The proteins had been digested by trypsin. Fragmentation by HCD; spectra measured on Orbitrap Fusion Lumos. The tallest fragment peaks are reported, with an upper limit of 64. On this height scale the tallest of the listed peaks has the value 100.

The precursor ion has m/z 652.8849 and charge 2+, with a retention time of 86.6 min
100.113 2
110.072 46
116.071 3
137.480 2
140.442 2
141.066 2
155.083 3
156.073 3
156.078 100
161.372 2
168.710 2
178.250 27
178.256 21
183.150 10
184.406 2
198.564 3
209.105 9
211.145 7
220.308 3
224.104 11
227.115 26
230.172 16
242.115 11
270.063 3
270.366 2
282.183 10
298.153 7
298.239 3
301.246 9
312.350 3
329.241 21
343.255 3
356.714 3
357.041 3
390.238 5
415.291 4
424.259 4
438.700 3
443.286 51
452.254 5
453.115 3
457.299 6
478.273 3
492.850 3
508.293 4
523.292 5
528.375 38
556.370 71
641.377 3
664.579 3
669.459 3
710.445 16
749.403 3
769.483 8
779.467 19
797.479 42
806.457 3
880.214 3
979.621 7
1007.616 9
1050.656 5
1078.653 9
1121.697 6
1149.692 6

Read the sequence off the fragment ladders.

The precursor has m/z 652.8849 and charge 2+, which gives a neutral mass of 1303.755 Da.

From the C-terminus, the y series, with water plus one proton (19.018) as its origin:
y1 156.078: +137.060 = H
y2 227.115: +71.037 = A
y3 298.153: +71.038 = A
y5 508.293: +210.140 = possibly L/I + P
y ion 749.403: +241.110 = a gap, not read here
Beyond the last y ion, up to the whole peptide (MH+): 555.36 = a gap, not read here

Reading the b ions from the N-terminus, with a proton (1.007) as the start:
b1 329.241: +328.234 = V with the terminal +229.16
b2 443.286: +114.045 = N
b3 556.370: +113.084 = L/I
b5 710.445: +154.075 = possibly G + P
b6 797.479: +87.034 = S
b8 1007.616: +210.137 = possibly L/I + P
b9 1078.653: +71.037 = A
b10 1149.692: +71.039 = A
From: last b ion; to: whole peptide (MH+ - H2O); difference: 137.06 = H

These steps get as far as (tmt)-VNL[154.075]S[210.137]AAH, leaving the gaps open. Mass does not tell L from I, so L stands for either.

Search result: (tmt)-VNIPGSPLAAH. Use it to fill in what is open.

- PG: calculated 154.074, observed 154.075
- PL: calculated 210.137, observed 210.137
The peptide's calculated mass is 1303.745 Da.

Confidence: firm
Peaks accounted for: 110.07 immonium H | 155.08 int(PG) | 156.08 y1 | 183.15 int(IP-CO) | 209.11 y2-H2O | 211.15 int(IP) | 224.10 int(PGS-H2O) | 227.12 y2 | 230.17 cleaved tag | 242.12 int(PGS) | 282.18 int(PLA) | 298.15 y3 | 301.25 a1 | 329.24 b1 | 415.29 a2 | 443.29 b2 | 452.25 int(PGSPL) | 508.29 y5 | 523.29 int(PGSPLA) | 528.38 a3 | 556.37 b3 | 710.45 b5 | 749.40 y8 | 769.48 a6 | 779.47 b6-H2O | 797.48 b6 | 979.62 a8 | 1007.62 b8 | 1050.66 a9 | 1078.65 b9 | 1121.70 a10 | 1149.69 b10